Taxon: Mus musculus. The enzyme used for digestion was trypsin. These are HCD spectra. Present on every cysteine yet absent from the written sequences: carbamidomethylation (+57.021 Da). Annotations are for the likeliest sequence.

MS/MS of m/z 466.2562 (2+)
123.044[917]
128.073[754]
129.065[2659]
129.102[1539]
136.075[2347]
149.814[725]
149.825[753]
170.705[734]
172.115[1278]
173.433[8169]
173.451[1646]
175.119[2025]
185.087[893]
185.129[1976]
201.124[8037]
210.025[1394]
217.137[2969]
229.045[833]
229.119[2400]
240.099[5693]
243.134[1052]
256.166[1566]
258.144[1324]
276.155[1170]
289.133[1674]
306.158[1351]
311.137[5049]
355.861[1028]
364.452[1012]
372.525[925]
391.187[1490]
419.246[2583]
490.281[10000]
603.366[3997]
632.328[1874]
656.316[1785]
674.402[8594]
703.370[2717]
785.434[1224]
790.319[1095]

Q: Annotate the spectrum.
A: 175.119 is y1+ +R, 306.158 is y2+ +M, 419.246 is y3+ +L, 490.281 is y4+ +A, 603.366 is y5+ +L, 674.402 is y6+ +A, 289.133 is y2-NH3+, 785.434 is y7-NH3+, 240.099 is b2-H2O+, 311.137 is b3-H2O+, 185.129 is internal AL, 256.166 is internal ALA

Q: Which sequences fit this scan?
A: EQALALMR
Probability: 0.99

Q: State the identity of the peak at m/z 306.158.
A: Ion: y2+. m/z: 306.158. Corresponds to the last 2 residues (MR), charge 1+.